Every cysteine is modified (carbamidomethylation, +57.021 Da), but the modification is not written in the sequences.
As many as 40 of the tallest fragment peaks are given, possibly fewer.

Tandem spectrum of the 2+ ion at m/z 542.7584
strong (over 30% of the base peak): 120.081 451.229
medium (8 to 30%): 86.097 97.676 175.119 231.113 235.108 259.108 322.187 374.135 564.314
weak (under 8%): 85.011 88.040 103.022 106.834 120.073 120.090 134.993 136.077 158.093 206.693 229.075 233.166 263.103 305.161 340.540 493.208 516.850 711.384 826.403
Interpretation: [-17.0265]-QFDFIEFR
Estimated probability: 99%
Modifications: cyclisation to pyroglutamate on the N-terminus
Formula: C53H69N11O14
Calculated mass: 1083.5025 Da
Share of listed intensity explained: 82%
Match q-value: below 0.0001
Source protein: Pentacotripeptide-repeat region of PRORP domain-containing protein (LtaPh_2904451, A0A640KL19)
Protein's organism: Leishmania tarentolae
Measured neutral mass: 1083.502 Da
Peak labels: 120.081 (immonium F), 451.229 (y3), 322.187 (y2), 564.314 (y4), 86.097 (immonium L/I), 231.113 (a2), 175.119 (y1), 259.108 (b2), 374.135 (b3), 235.108 (int FD-CO), 711.384 (y5), 826.403 (y6), 305.161 (y2-NH3), 158.093 (y1-NH3), 88.040 (immonium D), 263.103 (int FD)

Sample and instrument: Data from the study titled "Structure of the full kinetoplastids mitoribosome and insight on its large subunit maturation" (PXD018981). Organisms in this study: Leishmania tarentolae and Trypanosoma cruzi cruzi. Digest: trypsin. The instrument in this experiment was Q Exactive; ions were fragmented by HCD.